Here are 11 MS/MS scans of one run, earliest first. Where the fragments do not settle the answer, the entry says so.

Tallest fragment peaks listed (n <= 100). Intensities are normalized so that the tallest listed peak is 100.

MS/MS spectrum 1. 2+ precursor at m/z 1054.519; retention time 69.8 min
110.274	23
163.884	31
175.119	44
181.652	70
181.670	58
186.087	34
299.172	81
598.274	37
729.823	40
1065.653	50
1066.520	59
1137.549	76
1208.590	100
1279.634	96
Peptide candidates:
1. LANLC[+57.0215]QQAAATEYVSGPSAR selected as M+1 - strong
Molecular formula: C88H143N27O31S | Protein match: Uncharacterized protein Rv1507c (Rv1507c, P9WLW5) | Location: 153-172 | Residues the ladder does not order: L1-N3, L4-Q7, T11-A19
Fragment matches:
175.119	y1
1066.520	y10
1137.549	y11
1208.590	y12
1279.634	y13
299.172	b3
186.087	AN internal

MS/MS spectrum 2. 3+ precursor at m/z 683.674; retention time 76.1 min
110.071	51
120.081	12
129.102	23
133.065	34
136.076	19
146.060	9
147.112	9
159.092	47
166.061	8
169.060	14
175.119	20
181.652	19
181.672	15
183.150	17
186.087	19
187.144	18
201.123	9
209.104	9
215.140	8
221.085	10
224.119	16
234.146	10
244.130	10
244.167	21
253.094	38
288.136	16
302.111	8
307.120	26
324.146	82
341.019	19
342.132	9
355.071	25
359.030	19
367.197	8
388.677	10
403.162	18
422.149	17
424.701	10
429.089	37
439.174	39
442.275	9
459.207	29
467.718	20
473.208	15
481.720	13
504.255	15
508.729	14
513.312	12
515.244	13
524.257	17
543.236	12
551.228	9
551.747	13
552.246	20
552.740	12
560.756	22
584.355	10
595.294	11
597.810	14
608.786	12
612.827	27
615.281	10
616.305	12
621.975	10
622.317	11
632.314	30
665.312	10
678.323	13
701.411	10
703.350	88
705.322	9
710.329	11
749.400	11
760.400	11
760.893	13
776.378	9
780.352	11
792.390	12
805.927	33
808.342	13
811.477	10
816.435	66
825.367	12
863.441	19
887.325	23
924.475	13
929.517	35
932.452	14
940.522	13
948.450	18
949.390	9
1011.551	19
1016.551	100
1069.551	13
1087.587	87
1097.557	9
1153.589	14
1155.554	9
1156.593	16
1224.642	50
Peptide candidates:
1. WHDPW[+3.9949]VHASLLAQNNTR - strong
Molecular formula: C91H133N29O26 | Protein match: MPT51/MPB51 antigen (mpt51, P9WQN7) | Location: 209-225 | Residues the ladder does not order: W1-H2, P4-V6, N14-T16
Fragment matches:
175.119	y1
504.255	y4
632.314	y5
703.350	y6
816.435	y7
929.517	y8
1016.551	y9
1087.587	y10
1224.642	y11
612.827	y11++
805.927	y14++
863.441	y15++
324.146	b2
439.174	b3
825.367	b6
481.720	b7++
560.756	b9++
615.281	y5-NH3
551.747	b9-H2O++
201.123	SL internal
209.104	HA internal
253.094	HD internal
288.136	PW[+3.9949] internal
403.162	DPW[+3.9949] internal
110.071	immonium H
159.092	immonium W

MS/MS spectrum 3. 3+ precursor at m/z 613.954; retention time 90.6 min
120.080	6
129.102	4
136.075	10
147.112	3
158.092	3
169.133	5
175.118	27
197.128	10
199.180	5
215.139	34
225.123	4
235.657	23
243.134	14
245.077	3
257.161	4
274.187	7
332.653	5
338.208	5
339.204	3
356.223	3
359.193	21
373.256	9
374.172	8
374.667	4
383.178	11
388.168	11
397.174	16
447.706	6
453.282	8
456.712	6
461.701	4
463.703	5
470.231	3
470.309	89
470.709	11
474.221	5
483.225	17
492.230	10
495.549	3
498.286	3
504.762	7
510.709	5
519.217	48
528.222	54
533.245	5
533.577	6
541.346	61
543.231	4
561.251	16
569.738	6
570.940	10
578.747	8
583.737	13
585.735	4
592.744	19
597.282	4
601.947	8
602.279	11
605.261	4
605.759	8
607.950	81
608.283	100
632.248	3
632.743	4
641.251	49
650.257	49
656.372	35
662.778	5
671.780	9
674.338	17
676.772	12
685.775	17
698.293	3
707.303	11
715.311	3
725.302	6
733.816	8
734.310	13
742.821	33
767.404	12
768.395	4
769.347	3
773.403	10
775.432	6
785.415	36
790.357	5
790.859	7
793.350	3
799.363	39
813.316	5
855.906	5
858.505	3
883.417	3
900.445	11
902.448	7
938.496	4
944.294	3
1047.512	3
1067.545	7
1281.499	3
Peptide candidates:
1. ELLAAQEFDEDAPVVR + a calcium ion in place of two protons (+37.947 Da) (site open) - strong
Protein match: Elongation factor Tu (tuf, P9WNN1) | Location: 158-173
Fragment matches:
175.118	y1
274.187	y2
373.256	y3
470.309	y4
235.657	y4++
541.346	y5
656.372	y6
785.415	y7
900.445	y8
1047.512	y9
671.780	y11++
707.303	y12++
742.821	y13++
495.549	y13+++
799.363	y14++
533.245	y14+++
855.906	y15++
570.940	y15+++
243.134	b2
158.092	y1-NH3
257.161	y2-NH3
453.282	y4-NH3
767.404	y7-H2O
768.395	y7-NH3
883.417	y8-NH3
662.778	y11-H2O++
698.293	y12-H2O++
733.816	y13-H2O++
734.310	y13-NH3++
790.357	y14-H2O++
225.123	b2-H2O
338.208	b3-H2O
1281.499	b11-H2O
215.139	a2
607.950	parent-H2O+++
608.283	parent-NH3+++
169.133	PV-CO internal
197.128	PV internal
245.077	DE internal
120.080	immonium F
533.577	y14+++ isotope
790.859	y14-H2O++ isotope

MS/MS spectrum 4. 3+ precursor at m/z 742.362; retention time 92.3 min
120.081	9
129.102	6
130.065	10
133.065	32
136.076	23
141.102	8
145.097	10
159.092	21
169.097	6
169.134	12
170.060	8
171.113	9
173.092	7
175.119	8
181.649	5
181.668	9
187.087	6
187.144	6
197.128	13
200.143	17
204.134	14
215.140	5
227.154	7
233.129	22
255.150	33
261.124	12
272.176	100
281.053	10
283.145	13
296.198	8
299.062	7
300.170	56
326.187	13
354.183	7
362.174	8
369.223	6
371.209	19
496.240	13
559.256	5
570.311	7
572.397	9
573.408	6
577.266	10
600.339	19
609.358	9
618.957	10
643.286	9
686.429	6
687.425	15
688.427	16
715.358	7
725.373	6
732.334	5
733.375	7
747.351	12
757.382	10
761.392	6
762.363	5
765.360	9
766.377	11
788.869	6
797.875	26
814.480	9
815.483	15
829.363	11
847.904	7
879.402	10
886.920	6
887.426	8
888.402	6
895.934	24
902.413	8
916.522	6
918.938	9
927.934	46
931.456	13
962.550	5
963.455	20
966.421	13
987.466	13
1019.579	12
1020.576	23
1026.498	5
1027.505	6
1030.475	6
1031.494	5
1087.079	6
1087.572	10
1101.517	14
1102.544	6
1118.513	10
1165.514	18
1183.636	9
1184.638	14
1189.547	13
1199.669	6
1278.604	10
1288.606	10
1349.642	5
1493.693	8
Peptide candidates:
1. WLAPYTGSAIAQHWM[+15.9949]YEGK - strong
Molecular formula: C104H145N25O28S | Protein match: ATP synthase subunit alpha (atpA, P9WPU7) | Location: 247-265 | Residues the ladder does not order: W1-L2, G7-S8, A11-Q12, Y16-E17, G18-K19
Fragment matches:
204.134	y2
496.240	y4
643.286	y5
829.363	y6
966.421	y7
1165.514	y9
1278.604	y10
1349.642	y11
1493.693	y13
747.351	y13++
797.875	y14++
879.402	y15++
927.934	y16++
618.957	y16+++
963.455	y17++
300.170	b2
371.209	b3
129.102	y1-H2O
765.360	y6-CH4SO
1030.475	y8-CH4SO
1101.517	y9-CH4SO
788.869	y14-H2O++
895.934	y16-CH4SO++
918.938	y16-H2O++
931.456	y17-CH4SO++
272.176	a2
362.174	PYT internal
577.266	PYTGSA internal
136.076	immonium Y
159.092	immonium W

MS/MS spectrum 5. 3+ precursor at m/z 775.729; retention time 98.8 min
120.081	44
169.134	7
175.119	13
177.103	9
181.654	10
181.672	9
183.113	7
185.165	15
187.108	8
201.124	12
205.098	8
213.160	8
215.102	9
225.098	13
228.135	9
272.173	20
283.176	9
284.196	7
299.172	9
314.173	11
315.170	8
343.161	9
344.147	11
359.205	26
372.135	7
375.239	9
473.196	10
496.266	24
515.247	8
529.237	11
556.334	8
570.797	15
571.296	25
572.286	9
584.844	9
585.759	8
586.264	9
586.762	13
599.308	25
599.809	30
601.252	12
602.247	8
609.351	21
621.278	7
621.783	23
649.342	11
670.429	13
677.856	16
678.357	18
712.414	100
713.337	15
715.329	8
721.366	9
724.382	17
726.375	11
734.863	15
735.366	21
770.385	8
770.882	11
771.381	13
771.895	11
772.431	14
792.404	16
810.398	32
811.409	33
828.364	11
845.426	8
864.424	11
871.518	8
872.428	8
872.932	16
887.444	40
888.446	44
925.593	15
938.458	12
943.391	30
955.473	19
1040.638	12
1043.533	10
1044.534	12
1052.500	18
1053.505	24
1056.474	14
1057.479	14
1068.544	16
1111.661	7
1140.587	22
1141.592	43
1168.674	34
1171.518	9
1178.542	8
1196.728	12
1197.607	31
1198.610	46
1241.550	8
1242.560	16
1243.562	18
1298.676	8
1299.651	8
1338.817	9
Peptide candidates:
1. LSSPVTQNVTFVNQGGW[+3.9949]MLSR - very weak
Fragment matches:
175.119	y1
375.239	y3
810.398	y7
938.458	y8
1052.500	y9
201.124	b2
735.366	y6-H2O
183.113	b2-H2O
120.081	immonium F
811.409	y7 isotope

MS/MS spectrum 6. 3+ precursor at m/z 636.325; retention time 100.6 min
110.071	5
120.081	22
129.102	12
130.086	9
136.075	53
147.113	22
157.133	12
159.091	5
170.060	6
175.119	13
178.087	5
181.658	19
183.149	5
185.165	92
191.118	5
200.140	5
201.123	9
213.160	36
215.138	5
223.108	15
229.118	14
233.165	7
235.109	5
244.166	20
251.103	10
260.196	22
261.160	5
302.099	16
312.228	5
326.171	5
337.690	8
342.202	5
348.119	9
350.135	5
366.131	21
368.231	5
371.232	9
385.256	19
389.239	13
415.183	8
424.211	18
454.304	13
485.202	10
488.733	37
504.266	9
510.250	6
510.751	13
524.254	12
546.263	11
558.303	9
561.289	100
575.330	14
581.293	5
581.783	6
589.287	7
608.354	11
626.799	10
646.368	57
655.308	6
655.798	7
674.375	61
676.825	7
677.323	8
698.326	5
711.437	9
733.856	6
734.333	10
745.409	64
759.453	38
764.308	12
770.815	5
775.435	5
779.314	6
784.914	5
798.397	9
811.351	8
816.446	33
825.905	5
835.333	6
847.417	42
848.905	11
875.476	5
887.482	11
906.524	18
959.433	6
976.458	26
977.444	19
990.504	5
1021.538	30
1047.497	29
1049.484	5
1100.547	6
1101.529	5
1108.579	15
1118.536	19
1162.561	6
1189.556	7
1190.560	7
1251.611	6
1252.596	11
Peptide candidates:
1. LVVELTPDEAAALGDELK, carrying an aluminium ion in place of three protons (+23.958 Da) at an undetermined site - strong
Protein match: Conserved protein (Rv1211, O05312) | Location: 54-71
Fragment matches:
147.113	y1
260.196	y2
389.239	y3
504.266	y4
561.289	y5
674.375	y6
337.690	y6++
745.409	y7
816.446	y8
887.482	y9
733.856	y14++
213.160	b2
312.228	b3
1162.561	b11
129.102	y1-H2O
130.086	y1-NH3
371.232	y3-H2O
185.165	a2
302.099	GDE internal
342.202	VEL internal
415.183	LGDE internal

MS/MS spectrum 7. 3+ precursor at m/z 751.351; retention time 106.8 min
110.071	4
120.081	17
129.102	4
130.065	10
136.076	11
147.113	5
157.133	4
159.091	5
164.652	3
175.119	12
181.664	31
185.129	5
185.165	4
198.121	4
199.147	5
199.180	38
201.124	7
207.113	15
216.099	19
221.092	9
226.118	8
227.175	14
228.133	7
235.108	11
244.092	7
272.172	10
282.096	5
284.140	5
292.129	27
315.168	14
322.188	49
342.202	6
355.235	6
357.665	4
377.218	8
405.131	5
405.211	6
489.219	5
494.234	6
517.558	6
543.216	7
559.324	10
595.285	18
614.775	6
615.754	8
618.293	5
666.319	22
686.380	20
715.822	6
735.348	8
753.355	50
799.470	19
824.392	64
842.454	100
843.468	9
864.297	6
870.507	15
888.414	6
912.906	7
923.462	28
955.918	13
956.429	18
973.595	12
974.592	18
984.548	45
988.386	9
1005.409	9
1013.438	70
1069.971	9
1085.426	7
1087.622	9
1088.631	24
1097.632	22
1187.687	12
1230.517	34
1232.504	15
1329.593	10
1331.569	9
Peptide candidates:
1. LLDSSDEFTAEVVASATGDFR, carrying a sodium ion in place of a proton (+21.982 Da) at an undetermined site - strong
Protein match: Uncharacterized protein Rv0814c (sseC2, P0CG95) | Location: 42-62
Fragment matches:
175.119	y1
322.188	y2
494.234	y4
595.285	y5
666.319	y6
753.355	y7
824.392	y8
923.462	y9
955.918	y18++
1013.438	y19++
1069.971	y20++
227.175	b2
342.202	b3
1230.517	b11
1329.593	b12
735.348	y7-H2O
199.180	a2
120.081	immonium F

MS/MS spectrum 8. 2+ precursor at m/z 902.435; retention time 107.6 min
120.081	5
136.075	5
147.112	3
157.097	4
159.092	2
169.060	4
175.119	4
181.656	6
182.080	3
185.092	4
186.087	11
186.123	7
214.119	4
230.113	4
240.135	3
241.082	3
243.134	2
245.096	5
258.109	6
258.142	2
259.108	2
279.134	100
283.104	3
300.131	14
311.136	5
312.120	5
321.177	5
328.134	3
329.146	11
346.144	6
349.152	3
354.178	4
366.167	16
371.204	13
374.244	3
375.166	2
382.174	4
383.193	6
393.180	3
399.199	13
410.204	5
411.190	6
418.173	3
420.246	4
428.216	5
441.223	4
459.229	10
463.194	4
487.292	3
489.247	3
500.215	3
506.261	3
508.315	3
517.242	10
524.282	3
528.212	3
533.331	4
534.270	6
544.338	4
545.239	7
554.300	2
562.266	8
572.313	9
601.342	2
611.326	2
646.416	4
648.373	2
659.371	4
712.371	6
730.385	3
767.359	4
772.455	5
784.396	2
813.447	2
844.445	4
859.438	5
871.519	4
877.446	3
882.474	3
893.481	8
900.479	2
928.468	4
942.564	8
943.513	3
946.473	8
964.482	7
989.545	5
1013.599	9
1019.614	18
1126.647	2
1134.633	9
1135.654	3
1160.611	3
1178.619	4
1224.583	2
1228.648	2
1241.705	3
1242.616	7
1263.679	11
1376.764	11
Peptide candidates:
1. GQNVYPM[+15.9949]TLLGTFSPY - very strong
Molecular formula: C83H122N18O25S | Protein match: Alcohol dehydrogenase B (adhB, P9WQC7) | Location: 129-144 | Residues the ladder does not order: G1-Q2, P6-L9, L10-F13
Fragment matches:
182.080	y1
279.134	y2
366.167	y3
784.396	y7
1242.616	y11
186.087	b2
300.131	b3
399.199	b4
562.266	b5
1178.619	y11-CH4SO
1224.583	y11-H2O
169.060	b2-NH3
283.104	b3-NH3
382.174	b4-NH3
545.239	b5-NH3
371.204	a4
534.270	a5
328.134	PM[+15.9949]T-H2O internal
346.144	PM[+15.9949]T internal
393.180	GTFS internal
459.229	PM[+15.9949]TL internal
572.313	PM[+15.9949]TLL internal
120.081	immonium F
136.075	immonium Y

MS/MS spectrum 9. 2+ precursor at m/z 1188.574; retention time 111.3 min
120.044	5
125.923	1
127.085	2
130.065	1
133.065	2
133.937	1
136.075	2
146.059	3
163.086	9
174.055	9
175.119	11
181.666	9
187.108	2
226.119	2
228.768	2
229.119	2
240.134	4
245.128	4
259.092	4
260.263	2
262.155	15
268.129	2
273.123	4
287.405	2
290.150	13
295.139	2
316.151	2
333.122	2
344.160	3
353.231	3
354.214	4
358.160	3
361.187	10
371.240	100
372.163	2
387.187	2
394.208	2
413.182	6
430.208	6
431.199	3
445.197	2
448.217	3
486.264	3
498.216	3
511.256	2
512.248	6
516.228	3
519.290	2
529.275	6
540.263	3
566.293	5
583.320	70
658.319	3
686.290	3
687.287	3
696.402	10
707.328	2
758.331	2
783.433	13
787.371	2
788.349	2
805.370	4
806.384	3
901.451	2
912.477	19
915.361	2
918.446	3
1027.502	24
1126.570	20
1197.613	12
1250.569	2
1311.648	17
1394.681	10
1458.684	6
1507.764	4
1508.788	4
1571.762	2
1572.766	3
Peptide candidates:
1. W[+3.9949]VASVEELM[+15.9949]NAVDESIPDPVR - strong
Molecular formula: C102H162N26O37S | Protein match: Elongation factor Tu (tuf, P9WNN1) | Location: 186-206 | Residues the ladder does not order: W1-V2, V5-E7, P19-V20
Fragment matches:
175.119	y1
371.240	y3
486.264	y4
583.320	y5
696.402	y6
783.433	y7
912.477	y8
1027.502	y9
1126.570	y10
1197.613	y11
1311.648	y12
1458.684	y13
1571.762	y14
290.150	b2
361.187	b3
448.217	b4
805.370	b7
918.446	b8
1250.569	b11
353.231	y3-H2O
354.214	y3-NH3
566.293	y5-NH3
1394.681	y13-CH4SO
1507.764	y14-CH4SO
430.208	b4-H2O
529.275	b5-H2O
658.319	b6-H2O
163.086	a1
262.155	a2
187.108	SV internal
229.119	VE internal
259.092	EE internal
316.151	SVE internal
333.122	M[+15.9949]NA internal
358.160	VEE internal
387.187	ASVE internal
1572.766	y14 isotope

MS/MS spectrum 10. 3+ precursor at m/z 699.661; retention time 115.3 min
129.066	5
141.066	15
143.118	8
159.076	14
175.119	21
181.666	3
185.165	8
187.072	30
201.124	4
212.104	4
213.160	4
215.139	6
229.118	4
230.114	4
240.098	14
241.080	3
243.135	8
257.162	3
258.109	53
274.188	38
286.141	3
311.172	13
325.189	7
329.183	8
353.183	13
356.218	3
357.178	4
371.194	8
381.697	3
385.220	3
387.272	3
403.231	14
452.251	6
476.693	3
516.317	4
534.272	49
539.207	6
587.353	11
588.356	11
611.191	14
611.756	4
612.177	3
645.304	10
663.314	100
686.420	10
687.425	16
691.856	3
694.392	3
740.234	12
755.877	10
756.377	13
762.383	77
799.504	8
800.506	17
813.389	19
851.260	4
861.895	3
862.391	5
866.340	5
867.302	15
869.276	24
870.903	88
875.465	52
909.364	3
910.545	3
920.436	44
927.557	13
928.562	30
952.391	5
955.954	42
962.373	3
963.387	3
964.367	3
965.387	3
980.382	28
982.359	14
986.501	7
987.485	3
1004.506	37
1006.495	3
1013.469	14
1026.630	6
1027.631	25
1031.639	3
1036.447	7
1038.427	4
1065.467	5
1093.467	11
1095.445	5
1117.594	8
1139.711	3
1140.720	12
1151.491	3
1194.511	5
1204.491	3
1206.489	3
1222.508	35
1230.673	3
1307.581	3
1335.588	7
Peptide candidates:
1. ADAVDDEELLELVEMEVR with a sodium ion in place of a proton (+21.982 Da) (unlocalised) - strong
Protein match: Elongation factor Tu (tuf, P9WNN1) | Location: 140-157
Fragment matches:
175.119	y1
274.188	y2
403.231	y3
534.272	y4
663.314	y5
762.383	y6
381.697	y6++
875.465	y7
1004.506	y8
1117.594	y9
1230.673	y10
755.877	y12++
813.389	y13++
870.903	y14++
920.436	y15++
955.954	y16++
1013.469	y17++
187.072	b2
258.109	b3
357.178	b4
867.302	b8
980.382	b9
1093.467	b10
1222.508	b11
1335.588	b12
257.162	y2-NH3
385.220	y3-H2O
645.304	y5-H2O
986.501	y8-H2O
987.485	y8-NH3
861.895	y14-H2O++
862.391	y14-NH3++
240.098	b3-H2O
962.373	b9-H2O
1204.491	b11-H2O
159.076	a2
230.114	a3
329.183	a4
952.391	a9
1065.467	a10
1194.511	a11
185.165	LV-CO internal
201.124	VE-CO internal
213.160	LV internal
215.139	LE-CO internal
229.118	VE internal
243.135	LE internal
286.141	DAV internal
356.218	LLE internal
756.377	y12++ isotope

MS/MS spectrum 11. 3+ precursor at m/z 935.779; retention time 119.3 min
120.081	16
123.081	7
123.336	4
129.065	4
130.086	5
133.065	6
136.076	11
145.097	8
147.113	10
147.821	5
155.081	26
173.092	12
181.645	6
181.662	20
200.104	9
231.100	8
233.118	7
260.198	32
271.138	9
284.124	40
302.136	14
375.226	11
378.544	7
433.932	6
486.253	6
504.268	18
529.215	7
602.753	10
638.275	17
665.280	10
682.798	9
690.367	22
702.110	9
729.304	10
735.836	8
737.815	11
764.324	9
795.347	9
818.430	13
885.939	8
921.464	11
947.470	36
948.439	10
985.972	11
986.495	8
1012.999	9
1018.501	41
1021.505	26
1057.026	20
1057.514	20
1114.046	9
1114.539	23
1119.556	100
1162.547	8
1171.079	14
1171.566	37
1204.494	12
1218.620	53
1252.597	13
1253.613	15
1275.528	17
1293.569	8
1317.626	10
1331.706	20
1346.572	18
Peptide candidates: not identified

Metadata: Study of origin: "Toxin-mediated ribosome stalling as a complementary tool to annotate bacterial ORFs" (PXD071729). The sample is from Mycobacterium tuberculosis H37Rv. Protein digestion was performed with trypsin. Instrument of acquisition: Orbitrap Eclipse.